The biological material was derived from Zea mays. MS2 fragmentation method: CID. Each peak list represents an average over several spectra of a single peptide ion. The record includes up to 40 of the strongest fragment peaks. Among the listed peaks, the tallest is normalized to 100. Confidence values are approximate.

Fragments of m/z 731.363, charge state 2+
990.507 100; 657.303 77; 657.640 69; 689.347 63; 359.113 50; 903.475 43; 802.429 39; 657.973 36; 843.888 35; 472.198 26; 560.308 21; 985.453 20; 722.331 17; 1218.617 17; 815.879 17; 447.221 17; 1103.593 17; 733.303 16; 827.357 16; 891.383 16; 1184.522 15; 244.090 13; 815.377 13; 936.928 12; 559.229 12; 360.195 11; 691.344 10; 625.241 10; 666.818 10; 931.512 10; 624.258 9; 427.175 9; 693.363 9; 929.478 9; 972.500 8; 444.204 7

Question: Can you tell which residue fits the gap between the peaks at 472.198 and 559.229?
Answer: The gap is 87.031, which matches serine (S), residue mass 87.032.

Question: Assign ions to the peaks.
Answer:
360.195 y4
447.221 y5 +S
560.308 y6 +L
689.347 y7 +E
802.429 y8 +I
903.475 y9 +T
990.507 y10 +S
1103.593 y11 +I
1218.617 y12 +D
244.090 b2 +NE
359.113 b3 +D
472.198 b4 +I
559.229 b5 +S
972.500 y10-18
444.204 a4

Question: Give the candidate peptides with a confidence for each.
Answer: NEDISTIELSGGAR
Probability: 0.99

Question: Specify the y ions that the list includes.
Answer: y4, y5, y6, y7, y8, y9, y10, y11 and y12.